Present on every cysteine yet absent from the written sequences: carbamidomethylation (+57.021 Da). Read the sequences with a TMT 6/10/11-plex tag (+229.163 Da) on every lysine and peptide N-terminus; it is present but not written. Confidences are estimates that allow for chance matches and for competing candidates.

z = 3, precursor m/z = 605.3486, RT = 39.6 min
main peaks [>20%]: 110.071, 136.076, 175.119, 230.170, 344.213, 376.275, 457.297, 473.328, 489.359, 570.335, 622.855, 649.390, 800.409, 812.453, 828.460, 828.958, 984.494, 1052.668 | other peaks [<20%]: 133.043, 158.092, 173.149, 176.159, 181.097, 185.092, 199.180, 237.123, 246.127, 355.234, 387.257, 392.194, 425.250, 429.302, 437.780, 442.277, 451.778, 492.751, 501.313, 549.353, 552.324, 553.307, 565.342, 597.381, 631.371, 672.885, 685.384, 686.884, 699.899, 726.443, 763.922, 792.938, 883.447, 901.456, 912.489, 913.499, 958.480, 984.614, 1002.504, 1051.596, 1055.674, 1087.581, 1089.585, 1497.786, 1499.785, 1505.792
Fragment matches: 175.119 [y1], 442.277 [y4], 570.335 [y5], 912.489 [y8], 699.899 [y10 2+], 387.257 [b2 2+], 451.778 [b3 2+], 501.313 [b4 2+], 565.342 [b5 2+], 622.855 [b6 2+], 686.884 [b7 2+], 763.922 [b9 2+], 158.092 [y1-NH3], 425.250 [y4-NH3], 553.307 [y5-NH3], 230.170 [cleaved tag]
Peptide call: WKEVQDQPGLR (99%)
Matched intensity: 27%
Bonds covered: 9 of 10
Taxon: Mus musculus
Order not fixed by the main ion series: P8-G9

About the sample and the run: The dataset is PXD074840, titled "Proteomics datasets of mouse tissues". The sample under study is from Mus musculus. Conditions of this sample: strain: C57BL/6N; sex: male and female mixed in TMT set. Proteolysis was carried out with trypsin. Spectra were acquired by HCD fragmentation; the instrument was Orbitrap Exploris 240.